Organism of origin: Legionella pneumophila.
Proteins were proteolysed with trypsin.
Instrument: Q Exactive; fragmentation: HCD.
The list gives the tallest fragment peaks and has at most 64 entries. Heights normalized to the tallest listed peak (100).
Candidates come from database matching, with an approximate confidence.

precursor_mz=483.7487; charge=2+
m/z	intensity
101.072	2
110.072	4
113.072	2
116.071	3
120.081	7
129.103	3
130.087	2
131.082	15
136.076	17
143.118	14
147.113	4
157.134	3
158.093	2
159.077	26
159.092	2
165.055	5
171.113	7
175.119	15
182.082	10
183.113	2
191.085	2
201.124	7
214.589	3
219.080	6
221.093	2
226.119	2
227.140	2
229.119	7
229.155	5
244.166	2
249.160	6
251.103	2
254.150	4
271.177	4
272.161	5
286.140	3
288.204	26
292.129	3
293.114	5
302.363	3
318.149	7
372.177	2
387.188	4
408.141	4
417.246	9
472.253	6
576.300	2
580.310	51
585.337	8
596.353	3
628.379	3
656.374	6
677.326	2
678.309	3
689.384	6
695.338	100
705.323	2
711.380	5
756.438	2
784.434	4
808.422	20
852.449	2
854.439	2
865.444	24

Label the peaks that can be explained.
175.119 (y1 +R); 288.204 (y2 +I); 417.246 (y3 +E); 580.310 (y4 +Y); 695.338 (y5 +D); 808.422 (y6 +I); 865.444 (y7 +G); 159.077 (b2 +TG); 272.161 (b3 +I); 387.188 (b4 +D); 158.093 (y1-NH3); 271.177 (y2-NH3); 677.326 (y5-H2O); 678.309 (y5-NH3); 254.150 (b3-H2O); 131.082 (a2); 244.166 (a3); 143.118 (GI-CO internal); 171.113 (GI internal); 201.124 (ID-CO internal); 229.119 (ID internal); 286.140 (GID internal); 293.114 (YE internal); 408.141 (DYE internal); 136.076 (immonium Y)

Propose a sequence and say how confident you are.
#1 TGIDYEIR [very high, 99%]

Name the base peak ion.
m/z 695.338 is identified as y5, representing the last 5 residues (DYEIR), charge 1+.

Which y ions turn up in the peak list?
y1, y2, y3, y4, y5, y6 and y7.

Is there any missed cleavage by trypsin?
None.